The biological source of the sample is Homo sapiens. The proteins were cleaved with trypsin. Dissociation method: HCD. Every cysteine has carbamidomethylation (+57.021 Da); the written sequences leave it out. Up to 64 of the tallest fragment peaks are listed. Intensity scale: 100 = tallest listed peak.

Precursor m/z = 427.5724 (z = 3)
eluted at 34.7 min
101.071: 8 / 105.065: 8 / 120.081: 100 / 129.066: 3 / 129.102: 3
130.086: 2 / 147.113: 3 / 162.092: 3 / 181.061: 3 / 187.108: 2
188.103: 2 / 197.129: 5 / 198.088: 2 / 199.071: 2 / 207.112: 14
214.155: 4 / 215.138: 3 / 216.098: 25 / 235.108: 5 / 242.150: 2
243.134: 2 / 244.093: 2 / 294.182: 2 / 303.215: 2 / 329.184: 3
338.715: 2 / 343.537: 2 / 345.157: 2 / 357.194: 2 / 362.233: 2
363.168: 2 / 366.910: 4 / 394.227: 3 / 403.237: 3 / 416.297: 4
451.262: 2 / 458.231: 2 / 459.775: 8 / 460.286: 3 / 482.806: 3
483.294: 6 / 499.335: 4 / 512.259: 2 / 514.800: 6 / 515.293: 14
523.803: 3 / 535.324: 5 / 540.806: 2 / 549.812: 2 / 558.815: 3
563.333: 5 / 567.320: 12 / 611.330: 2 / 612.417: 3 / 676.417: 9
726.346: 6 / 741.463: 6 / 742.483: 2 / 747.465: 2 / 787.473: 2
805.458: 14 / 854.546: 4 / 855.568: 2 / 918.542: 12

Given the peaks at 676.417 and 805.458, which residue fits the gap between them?
The match is glutamate (E): gap 129.041, residue mass 129.043.

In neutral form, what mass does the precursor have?
The calculation (m/z − 1.00728) × 3 returns 1279.695 Da.

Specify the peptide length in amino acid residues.
10 residues long.

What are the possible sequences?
{"FSQIELM[Oxidation]LRK": 0.99}

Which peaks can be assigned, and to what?
120.081 immonium F
216.098 internal SQ
805.458 y6
515.293 y8-17^2+
207.112 a2
567.320 y9^2+
918.542 y7
676.417 y5
101.071 immonium Q
459.775 y7^2+
741.463 y6-64
514.800 y8-18^2+
563.333 y4
235.108 b2
535.324 y9-64^2+
214.155 internal QI-28
854.546 y7-64
416.297 y3
499.335 y4-64
523.803 y8^2+
612.417 y5-64
394.227 y6-18^2+
215.138 internal IE-28
558.815 y9-17^2+
329.184 internal SQI
147.113 y1
403.237 y6^2+
129.102 y1-18
303.215 y2
243.134 internal IE
242.150 internal QI
338.715 y5^2+
345.157 b3-18
188.103 internal SQ-28
130.086 y1-17
198.088 internal SQ-18
363.168 b3
451.262 y7-17^2+